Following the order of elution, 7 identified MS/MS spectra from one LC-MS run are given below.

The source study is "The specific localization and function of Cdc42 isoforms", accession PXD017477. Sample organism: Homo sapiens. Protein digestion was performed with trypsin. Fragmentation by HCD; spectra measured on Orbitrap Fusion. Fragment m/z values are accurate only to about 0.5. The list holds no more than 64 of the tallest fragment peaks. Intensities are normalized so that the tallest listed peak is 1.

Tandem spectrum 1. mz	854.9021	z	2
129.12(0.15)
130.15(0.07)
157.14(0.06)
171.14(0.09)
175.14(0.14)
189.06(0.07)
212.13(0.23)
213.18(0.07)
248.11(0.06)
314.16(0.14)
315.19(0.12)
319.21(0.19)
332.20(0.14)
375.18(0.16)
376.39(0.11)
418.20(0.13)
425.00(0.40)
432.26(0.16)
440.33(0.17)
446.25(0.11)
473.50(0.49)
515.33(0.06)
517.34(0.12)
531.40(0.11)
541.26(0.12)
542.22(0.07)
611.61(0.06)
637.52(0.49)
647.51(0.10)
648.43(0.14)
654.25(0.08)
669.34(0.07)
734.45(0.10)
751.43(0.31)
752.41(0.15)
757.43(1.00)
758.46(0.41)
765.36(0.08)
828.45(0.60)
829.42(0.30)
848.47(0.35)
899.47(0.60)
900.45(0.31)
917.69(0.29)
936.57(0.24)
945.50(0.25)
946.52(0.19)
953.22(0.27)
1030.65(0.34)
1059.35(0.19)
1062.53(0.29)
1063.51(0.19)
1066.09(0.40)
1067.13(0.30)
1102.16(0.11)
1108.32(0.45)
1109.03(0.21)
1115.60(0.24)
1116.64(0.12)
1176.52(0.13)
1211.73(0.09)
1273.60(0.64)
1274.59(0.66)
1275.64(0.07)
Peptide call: TSCGSPNYAAPEVISGR 90%
Peak annotations:
| m/z | ion |
|---|---|
| 175.14 | y1 |
| 319.21 | y3 |
| 432.26 | y4 |
| 531.40 | y5 |
| 757.43 | y7 |
| 828.45 | y8 |
| 899.47 | y9 |
| 1062.53 | y10 |
| 1176.52 | y11 |
| 1273.60 | y12 |
| 637.52 | y12^2+ |
| 189.06 | b2 |
| 157.14 | y1-18 |
| 171.14 | b2-18 |
| 418.20 | b5-18 |
| 515.33 | b6-18 |
| 758.46 | y7 isotope |
| 829.42 | y8 isotope |
| 900.45 | y9 isotope |
| 1063.51 | y10 isotope |

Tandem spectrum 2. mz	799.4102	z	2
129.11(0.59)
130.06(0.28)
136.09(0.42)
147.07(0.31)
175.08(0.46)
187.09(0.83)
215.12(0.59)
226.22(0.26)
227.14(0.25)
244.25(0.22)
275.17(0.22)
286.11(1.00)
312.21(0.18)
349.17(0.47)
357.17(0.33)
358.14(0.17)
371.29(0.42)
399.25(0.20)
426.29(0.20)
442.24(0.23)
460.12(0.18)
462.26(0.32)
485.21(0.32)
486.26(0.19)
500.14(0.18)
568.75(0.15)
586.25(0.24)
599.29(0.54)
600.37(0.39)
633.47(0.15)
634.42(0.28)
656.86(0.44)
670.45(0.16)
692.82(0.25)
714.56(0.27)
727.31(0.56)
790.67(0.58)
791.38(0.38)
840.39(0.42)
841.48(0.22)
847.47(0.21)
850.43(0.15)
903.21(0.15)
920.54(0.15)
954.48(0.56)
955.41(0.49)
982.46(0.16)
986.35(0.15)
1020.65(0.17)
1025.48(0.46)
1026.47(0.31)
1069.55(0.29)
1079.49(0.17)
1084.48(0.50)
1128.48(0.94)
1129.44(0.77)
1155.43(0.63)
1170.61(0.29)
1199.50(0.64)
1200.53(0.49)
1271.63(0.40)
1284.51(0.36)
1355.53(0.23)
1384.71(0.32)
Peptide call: IGDLACANIQHLSSR 90%
Protein's organism: Homo sapiens
Peak annotations:
| m/z | ion |
|---|---|
| 175.08 | y1 |
| 349.17 | y3 |
| 462.26 | y4 |
| 599.29 | y5 |
| 727.31 | y6 |
| 840.39 | y7 |
| 954.48 | y8 |
| 1025.48 | y9 |
| 1128.48 | y10 |
| 1199.50 | y11 |
| 656.86 | y12^2+ |
| 714.56 | y13^2+ |
| 286.11 | b3 |
| 399.25 | b4 |
| 568.75 | b11^2+ |
| 982.46 | b10-17 |
| 442.24 | a5 |
| 790.67 | precursor-18^2+ |
| 791.38 | precursor-17^2+ |
| 841.48 | y7 isotope |
| 1026.47 | y9 isotope |
| 1129.44 | y10 isotope |
| 1200.53 | y11 isotope |

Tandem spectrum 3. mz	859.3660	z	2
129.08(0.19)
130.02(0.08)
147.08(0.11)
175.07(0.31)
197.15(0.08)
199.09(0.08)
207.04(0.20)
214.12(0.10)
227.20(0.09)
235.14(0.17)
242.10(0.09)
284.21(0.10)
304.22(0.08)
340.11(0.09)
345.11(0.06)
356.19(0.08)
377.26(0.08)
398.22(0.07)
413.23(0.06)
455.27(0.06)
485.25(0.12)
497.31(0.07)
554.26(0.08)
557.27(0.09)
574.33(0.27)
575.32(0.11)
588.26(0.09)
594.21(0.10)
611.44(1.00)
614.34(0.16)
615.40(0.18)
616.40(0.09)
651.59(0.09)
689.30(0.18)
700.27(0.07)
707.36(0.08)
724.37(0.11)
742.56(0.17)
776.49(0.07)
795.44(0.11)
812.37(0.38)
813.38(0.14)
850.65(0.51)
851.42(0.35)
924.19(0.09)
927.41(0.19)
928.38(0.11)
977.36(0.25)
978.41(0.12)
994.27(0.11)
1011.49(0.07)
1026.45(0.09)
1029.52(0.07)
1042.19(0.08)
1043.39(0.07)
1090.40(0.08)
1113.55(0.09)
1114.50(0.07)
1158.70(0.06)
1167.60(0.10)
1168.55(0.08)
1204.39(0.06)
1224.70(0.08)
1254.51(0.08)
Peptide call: SFFDNISCDDNRER 90%
Protein's organism: Homo sapiens
Peak annotations:
| m/z | ion |
|---|---|
| 175.07 | y1 |
| 304.22 | y2 |
| 574.33 | y4 |
| 689.30 | y5 |
| 994.27 | y8 |
| 554.26 | y9^2+ |
| 742.56 | y12^2+ |
| 235.14 | b2 |
| 497.31 | b4 |
| 724.37 | b6 |
| 1029.52 | b9 |
| 557.27 | y4-17 |
| 977.36 | y8-17 |
| 1090.40 | y9-17 |
| 1204.39 | y10-17 |
| 594.21 | b5-17 |
| 707.36 | b6-17 |
| 1011.49 | b9-18 |
| 207.04 | a2 |
| 611.44 | y10^2+ or b5 |
| 850.65 | precursor-18^2+ |
| 575.32 | y4 isotope |
| 978.41 | y8-17 isotope |

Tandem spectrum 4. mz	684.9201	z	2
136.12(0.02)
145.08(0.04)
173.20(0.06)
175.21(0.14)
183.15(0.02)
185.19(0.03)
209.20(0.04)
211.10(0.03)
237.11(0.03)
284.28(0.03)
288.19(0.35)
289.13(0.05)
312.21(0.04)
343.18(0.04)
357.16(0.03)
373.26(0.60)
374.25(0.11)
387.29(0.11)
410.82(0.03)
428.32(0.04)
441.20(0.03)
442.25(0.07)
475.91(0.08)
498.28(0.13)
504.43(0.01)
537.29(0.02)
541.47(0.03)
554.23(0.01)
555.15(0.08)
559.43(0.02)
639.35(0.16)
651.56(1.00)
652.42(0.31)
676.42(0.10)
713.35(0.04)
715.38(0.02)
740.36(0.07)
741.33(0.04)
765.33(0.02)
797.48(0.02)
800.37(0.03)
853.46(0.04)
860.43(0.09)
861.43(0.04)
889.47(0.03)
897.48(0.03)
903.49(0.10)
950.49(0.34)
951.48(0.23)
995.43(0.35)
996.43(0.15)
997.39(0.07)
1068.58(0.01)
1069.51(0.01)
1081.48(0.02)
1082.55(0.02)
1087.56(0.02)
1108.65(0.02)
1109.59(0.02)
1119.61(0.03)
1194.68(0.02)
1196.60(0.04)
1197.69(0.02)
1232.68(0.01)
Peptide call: LGLSAIVRPSSIR 90%
Calculated mass: 1367.8249 Da
Error: +0.6 ppm
Protein's organism: Homo sapiens
Peak annotations:
| m/z | ion |
|---|---|
| 175.21 | y1 |
| 288.19 | y2 |
| 559.43 | y5 |
| 284.28 | b3 |
| 442.25 | b5 |
| 555.15 | b6 |
| 498.28 | b10^2+ |
| 1194.68 | b12 |
| 357.16 | y3-18 |
| 797.48 | y7-17 |
| 537.29 | b6-18 |
| 889.47 | b9-18 |
| 343.18 | a4 |

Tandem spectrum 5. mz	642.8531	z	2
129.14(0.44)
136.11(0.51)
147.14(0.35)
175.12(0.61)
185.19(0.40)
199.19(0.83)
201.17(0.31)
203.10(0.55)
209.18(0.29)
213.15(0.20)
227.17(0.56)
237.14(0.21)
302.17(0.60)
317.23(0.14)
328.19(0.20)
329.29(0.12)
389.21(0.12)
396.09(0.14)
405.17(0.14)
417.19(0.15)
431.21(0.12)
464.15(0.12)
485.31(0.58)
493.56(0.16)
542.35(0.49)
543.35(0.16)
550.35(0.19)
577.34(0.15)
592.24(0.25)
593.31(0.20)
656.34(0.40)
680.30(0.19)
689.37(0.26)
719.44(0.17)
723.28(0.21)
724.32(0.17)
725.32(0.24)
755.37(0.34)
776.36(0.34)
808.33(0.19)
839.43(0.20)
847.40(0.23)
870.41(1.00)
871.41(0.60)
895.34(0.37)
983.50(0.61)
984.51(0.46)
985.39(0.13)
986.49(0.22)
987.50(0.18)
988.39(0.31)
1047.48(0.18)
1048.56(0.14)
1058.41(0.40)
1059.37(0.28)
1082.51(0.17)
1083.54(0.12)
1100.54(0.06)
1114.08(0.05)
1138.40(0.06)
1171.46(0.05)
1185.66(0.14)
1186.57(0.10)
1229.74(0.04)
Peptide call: VCVLDVNPQAVK 90%
Protein's organism: Homo sapiens
Peak annotations:
| m/z | ion |
|---|---|
| 147.14 | y1 |
| 317.23 | y3 |
| 542.35 | y5 |
| 656.34 | y6 |
| 755.37 | y7 |
| 870.41 | y8 |
| 983.50 | y9 |
| 1082.51 | y10 |
| 1185.66 | y11 |
| 203.10 | b2 |
| 302.17 | b3 |
| 1138.40 | b11 |
| 129.14 | y1-18 |
| 725.32 | b7-18 |
| 175.12 | a2 |
| 543.35 | y5 isotope |
| 871.41 | y8 isotope |
| 984.51 | y9 isotope |
| 1083.54 | y10 isotope |
| 1186.57 | y11 isotope |

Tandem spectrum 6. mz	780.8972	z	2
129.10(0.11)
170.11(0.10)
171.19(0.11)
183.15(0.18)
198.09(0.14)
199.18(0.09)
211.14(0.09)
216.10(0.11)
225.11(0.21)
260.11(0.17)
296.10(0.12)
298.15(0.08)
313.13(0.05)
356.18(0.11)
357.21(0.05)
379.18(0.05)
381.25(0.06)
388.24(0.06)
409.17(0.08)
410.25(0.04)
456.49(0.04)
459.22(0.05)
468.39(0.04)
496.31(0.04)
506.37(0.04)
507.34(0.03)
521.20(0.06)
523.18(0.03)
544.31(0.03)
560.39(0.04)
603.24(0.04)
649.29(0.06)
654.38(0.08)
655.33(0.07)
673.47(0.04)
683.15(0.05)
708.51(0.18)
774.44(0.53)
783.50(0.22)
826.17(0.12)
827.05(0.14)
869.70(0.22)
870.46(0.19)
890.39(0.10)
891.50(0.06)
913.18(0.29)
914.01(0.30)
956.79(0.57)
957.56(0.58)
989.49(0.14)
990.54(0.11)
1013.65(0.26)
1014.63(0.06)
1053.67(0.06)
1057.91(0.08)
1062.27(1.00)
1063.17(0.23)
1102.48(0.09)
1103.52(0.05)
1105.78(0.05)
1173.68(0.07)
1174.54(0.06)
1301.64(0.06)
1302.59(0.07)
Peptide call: MQQALVQLQAACEK 90%
Protein's organism: Homo sapiens
Peak annotations:
| m/z | ion |
|---|---|
| 379.18 | y3 |
| 521.20 | y5 |
| 649.29 | y6 |
| 890.39 | y8 |
| 989.49 | y9 |
| 1102.48 | y10 |
| 1173.68 | y11 |
| 1301.64 | y12 |
| 260.11 | b2 |
| 388.24 | b3 |
| 459.22 | b4 |
| 129.10 | y1-18 |
| 654.38 | b6-17 |
| 544.31 | a5 |
| 891.50 | y8 isotope |
| 1103.52 | y10 isotope |
| 1174.54 | y11 isotope |

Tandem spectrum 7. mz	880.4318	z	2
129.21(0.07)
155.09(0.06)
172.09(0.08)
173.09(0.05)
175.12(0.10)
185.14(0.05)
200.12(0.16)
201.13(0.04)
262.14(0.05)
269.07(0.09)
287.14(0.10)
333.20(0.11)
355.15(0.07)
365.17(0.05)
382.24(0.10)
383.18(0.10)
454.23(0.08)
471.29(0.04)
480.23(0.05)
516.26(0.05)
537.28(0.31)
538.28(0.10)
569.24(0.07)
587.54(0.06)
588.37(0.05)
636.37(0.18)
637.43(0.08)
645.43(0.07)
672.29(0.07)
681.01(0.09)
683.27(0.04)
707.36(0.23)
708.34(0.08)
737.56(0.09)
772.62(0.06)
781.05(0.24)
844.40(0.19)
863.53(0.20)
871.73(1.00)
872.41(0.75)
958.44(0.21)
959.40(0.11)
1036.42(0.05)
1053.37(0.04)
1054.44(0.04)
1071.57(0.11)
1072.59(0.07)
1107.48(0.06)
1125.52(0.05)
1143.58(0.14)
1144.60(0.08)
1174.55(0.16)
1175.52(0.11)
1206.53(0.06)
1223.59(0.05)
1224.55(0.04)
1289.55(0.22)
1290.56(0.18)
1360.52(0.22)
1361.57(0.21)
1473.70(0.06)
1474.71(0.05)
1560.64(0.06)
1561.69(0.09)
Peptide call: QASLADCLNHAVGFASR 90%
Protein's organism: Homo sapiens
Peak annotations:
| m/z | ion |
|---|---|
| 175.12 | y1 |
| 262.14 | y2 |
| 333.20 | y3 |
| 480.23 | y4 |
| 537.28 | y5 |
| 636.37 | y6 |
| 707.36 | y7 |
| 844.40 | y8 |
| 958.44 | y9 |
| 1071.57 | y10 |
| 1174.55 | y11 |
| 1289.55 | y12 |
| 645.43 | y12^2+ |
| 1360.52 | y13 |
| 681.01 | y13^2+ |
| 1473.70 | y14 |
| 737.56 | y14^2+ |
| 1560.64 | y15 |
| 781.05 | y15^2+ |
| 200.12 | b2 |
| 287.14 | b3 |
| 471.29 | b5 |
| 1053.37 | b10 |
| 1223.59 | b12 |
| 269.07 | b3-18 |
| 382.24 | b4-18 |
| 383.18 | b4-17 |
| 454.23 | b5-17 |
| 569.24 | b6-17 |
| 672.29 | b7-17 |
| 1036.42 | b10-17 |
| 1107.48 | b11-17 |
| 1206.53 | b12-17 |
| 172.09 | a2 |
| 871.73 | precursor-18^2+ |
| 872.41 | precursor-17^2+ |
| 538.28 | y5 isotope |
| 637.43 | y6 isotope |
| 708.34 | y7 isotope |
| 959.40 | y9 isotope |
| 1072.59 | y10 isotope |
| 1175.52 | y11 isotope |
| 1224.55 | b12 isotope |
| 1290.56 | y12 isotope |
| 1361.57 | y13 isotope |
| 1474.71 | y14 isotope |